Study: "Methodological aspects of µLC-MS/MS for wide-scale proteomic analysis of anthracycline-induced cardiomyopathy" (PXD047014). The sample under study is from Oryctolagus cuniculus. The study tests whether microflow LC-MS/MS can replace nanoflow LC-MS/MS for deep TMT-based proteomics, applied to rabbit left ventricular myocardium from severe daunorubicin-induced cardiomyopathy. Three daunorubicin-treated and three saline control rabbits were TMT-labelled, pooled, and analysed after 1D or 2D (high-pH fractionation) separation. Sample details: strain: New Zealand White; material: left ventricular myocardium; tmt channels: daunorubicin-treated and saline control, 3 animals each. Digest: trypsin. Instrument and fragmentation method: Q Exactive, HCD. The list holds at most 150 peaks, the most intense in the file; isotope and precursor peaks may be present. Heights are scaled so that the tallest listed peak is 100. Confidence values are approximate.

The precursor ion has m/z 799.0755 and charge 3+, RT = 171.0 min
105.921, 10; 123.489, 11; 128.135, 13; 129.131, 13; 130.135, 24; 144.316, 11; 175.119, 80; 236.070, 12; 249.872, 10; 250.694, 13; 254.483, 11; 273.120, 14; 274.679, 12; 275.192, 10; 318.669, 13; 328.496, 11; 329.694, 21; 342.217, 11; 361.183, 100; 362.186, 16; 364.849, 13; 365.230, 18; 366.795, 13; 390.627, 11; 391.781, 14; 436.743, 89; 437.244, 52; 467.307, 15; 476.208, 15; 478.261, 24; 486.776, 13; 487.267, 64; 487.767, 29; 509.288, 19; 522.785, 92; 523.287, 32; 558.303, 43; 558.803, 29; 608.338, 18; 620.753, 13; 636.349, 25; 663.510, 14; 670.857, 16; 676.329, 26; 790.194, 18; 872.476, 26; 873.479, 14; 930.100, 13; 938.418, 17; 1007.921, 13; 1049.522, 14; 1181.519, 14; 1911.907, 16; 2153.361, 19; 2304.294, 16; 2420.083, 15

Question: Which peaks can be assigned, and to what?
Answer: 128.135: reporter | 129.131: reporter | 130.135: reporter | 175.119: y1 | 273.120: y2-NH3 | 329.694: b5^2+ | 361.183: y3 | 362.186: y3 iso1 | 436.743: b7^2+ | 437.244: b7^2+ iso1 | 476.208: y4 | 478.261: b8-H2O^2+ | 487.267: b8^2+ | 487.767: b8^2+ iso1 | 522.785: b9^2+ | 523.287: b9^2+ iso1 | 558.303: b10^2+ | 558.803: b10^2+ iso1 | 636.349: b12^2+ | 670.857: b13-H2O^2+ | 676.329: y6 | 872.476: b7 | 873.479: b7 iso1 | 938.418: y8

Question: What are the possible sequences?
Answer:
#1 [TMT6plex]-RGTGGVDTAAVGSVFDISN[Deamidated]ADR - confident, 99%

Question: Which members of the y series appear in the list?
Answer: y1, y3, y4, y6 and y8.